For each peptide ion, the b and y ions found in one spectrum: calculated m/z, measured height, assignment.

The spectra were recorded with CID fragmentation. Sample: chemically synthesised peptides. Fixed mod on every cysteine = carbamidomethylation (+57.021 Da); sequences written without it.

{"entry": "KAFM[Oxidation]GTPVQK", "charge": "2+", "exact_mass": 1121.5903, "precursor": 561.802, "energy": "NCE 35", "MZ": [200.139, 275.171, 276.136, 315.184, 326.660, 347.208, 374.240, 375.186, 388.702, 424.720, 462.236, 471.293, 488.750, 494.243, 497.755, 551.265, 572.340, 629.362, 652.312, 749.365, 776.397, 848.433, 923.466, 976.492, 994.503], "height": [8, 22, 4, 1, 8, 6, 9, 14, 6, 10, 53, 85, 14, 8, 66, 24, 10, 41, 60, 4, 32, 100, 55, 88, 93], "assignment": ["b2", "y2", "b5++", "y6++", "b6++", "b3", "y3", "b7++", "y7++", "b8++", "y8++", "y4", "b9++", "b4", "y9++", "b5", "y5", "y6", "b6", "b7", "y7", "b8", "y8", "b9", "y9"]}

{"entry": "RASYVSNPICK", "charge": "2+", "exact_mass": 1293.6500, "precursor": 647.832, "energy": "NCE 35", "MZ": [228.146, 289.158, 307.143, 315.178, 316.165, 389.696, 409.215, 420.228, 438.222, 478.241, 494.764, 517.280, 534.263, 574.779, 577.309, 631.323, 664.341, 718.355, 778.384, 817.424, 875.437, 980.487, 988.521, 1067.519, 1138.556, 1148.552], "height": [1, 8, 38, 1, 1, 5, 1, 2, 8, 7, 3, 25, 3, 8, 13, 16, 6, 7, 78, 3, 3, 1, 100, 2, 3, 22], "assignment": ["b2", "b5++", "y2", "b3", "y5++", "b7++", "y7++", "y3", "b8++", "b4", "b9++", "y4", "y9++", "b10++", "b5", "y5", "b6", "y6", "b7", "y7", "b8", "y8", "b9", "y9", "y10", "b10"]}

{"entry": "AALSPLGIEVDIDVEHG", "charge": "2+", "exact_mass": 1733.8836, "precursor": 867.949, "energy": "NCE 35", "MZ": [256.166, 342.141, 343.198, 440.250, 441.209, 442.211, 506.733, 553.334, 556.236, 563.275, 591.786, 610.356, 648.328, 669.320, 696.854, 723.440, 740.370, 784.347, 796.912, 830.433, 832.430, 852.483, 883.416, 951.551, 1012.458, 1066.578, 1125.542, 1179.662, 1182.564, 1294.689, 1295.648, 1392.701, 1393.757, 1479.733, 1522.800, 1592.817], "height": [1, 2, 6, 2, 4, 1, 1, 5, 10, 1, 1, 7, 1, 7, 100, 16, 45, 17, 14, 11, 2, 6, 13, 8, 49, 4, 13, 6, 27, 3, 7, 42, 27, 6, 1, 1], "assignment": ["b3", "y3", "b4", "b5", "y4", "y8++", "y9++", "b6", "y5", "y10++", "y11++", "b7", "y12++", "y6", "y13++", "b8", "y14++", "y7", "y15++", "b16++", "y16++", "b9", "y8", "b10", "y9", "b11", "y10", "b12", "y11", "b13", "y12", "y13", "b14", "y14", "b15", "y15"]}

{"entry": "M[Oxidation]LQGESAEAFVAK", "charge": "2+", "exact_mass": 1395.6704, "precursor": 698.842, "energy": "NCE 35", "MZ": [218.150, 261.127, 317.218, 368.205, 389.185, 446.207, 464.287, 476.243, 535.324, 568.783, 575.249, 625.325, 662.281, 664.366, 733.319, 735.404, 822.436, 862.361, 933.398, 951.478, 1008.500, 1080.467, 1136.558, 1179.535, 1249.642, 1250.572], "height": [6, 15, 11, 1, 29, 5, 17, 1, 18, 18, 23, 2, 7, 19, 4, 22, 58, 9, 12, 18, 100, 11, 58, 15, 4, 9], "assignment": ["y2", "b2", "y3", "y7++", "b3", "b4", "y4", "y9++", "y5", "y11++", "b5", "y12++", "b6", "y6", "b7", "y7", "y8", "b8", "b9", "y9", "y10", "b10", "y11", "b11", "y12", "b12"]}

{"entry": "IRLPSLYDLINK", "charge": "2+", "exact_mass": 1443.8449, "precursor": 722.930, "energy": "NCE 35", "MZ": [261.156, 270.192, 340.726, 374.240, 383.211, 383.277, 422.258, 439.753, 479.771, 483.269, 487.324, 531.795, 536.313, 567.361, 588.337, 592.856, 602.351, 649.877, 666.388, 680.445, 765.414, 843.509, 878.498, 958.536, 965.530, 1062.583, 1071.620, 1175.667, 1184.704, 1298.747, 1331.768], "height": [22, 5, 1, 8, 5, 5, 2, 1, 11, 1, 43, 1, 12, 4, 1, 6, 9, 2, 2, 14, 5, 16, 2, 100, 2, 12, 51, 11, 82, 21, 1], "assignment": ["y2", "b2", "b6++", "y3", "y6++", "b3", "b7++", "y7++", "b8++", "y8++", "y4", "y9++", "b9++", "b5", "y10++", "b10++", "y5", "b11++", "y11++", "b6", "y6", "b7", "y7", "b8", "y8", "y9", "b9", "y10", "b10", "b11", "y11"]}

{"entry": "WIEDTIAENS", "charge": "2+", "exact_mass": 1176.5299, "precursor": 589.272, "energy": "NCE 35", "MZ": [220.093, 300.171, 349.135, 420.173, 429.213, 533.257, 544.240, 634.304, 645.288, 749.331, 758.372, 829.409, 878.374, 958.452, 991.458, 1072.495], "height": [10, 4, 7, 65, 7, 10, 13, 2, 10, 8, 100, 19, 5, 25, 1, 7], "assignment": ["y2", "b2", "y3", "y4", "b3", "y5", "b4", "y6", "b5", "y7", "b6", "b7", "y8", "b8", "y9", "b9"]}